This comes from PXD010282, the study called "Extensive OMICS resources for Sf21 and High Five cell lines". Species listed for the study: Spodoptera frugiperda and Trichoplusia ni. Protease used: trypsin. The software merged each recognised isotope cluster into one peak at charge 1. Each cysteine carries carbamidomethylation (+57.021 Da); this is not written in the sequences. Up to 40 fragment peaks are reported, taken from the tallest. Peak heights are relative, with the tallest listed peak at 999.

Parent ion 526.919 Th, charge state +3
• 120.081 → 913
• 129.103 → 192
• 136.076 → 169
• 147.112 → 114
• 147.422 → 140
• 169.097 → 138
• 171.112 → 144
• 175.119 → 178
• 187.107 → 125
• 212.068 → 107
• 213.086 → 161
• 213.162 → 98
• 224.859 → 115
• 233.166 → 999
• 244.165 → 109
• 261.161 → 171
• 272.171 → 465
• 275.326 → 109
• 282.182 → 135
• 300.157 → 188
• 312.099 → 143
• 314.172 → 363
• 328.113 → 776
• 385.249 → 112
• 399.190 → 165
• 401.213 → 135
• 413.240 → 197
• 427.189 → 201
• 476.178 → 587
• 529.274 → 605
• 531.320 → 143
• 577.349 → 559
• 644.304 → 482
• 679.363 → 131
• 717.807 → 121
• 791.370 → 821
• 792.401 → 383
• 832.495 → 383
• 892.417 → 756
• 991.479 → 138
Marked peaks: 175.119 is y1 +R; 272.171 is y2 +P; 401.213 is y3 +E; 529.274 is y4 +Q; 644.304 is y5 +D; 791.370 is y6 +F; 892.417 is y7 +T; 991.479 is y8 +V; 261.161 is b2 +FI; 233.166 is a2; 213.086 is int. PD; 328.113 is int. PDD; 120.081 is F immonium
Assignment: FIPDDVTFDQEPR (99%)
Calculated monoisotopic mass: 1577.7362 Da | Matched intensity: 55% | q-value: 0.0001 | Precursor neutral mass: 1577.735 Da | Stretches of unproven order: F1-I2, P3-D5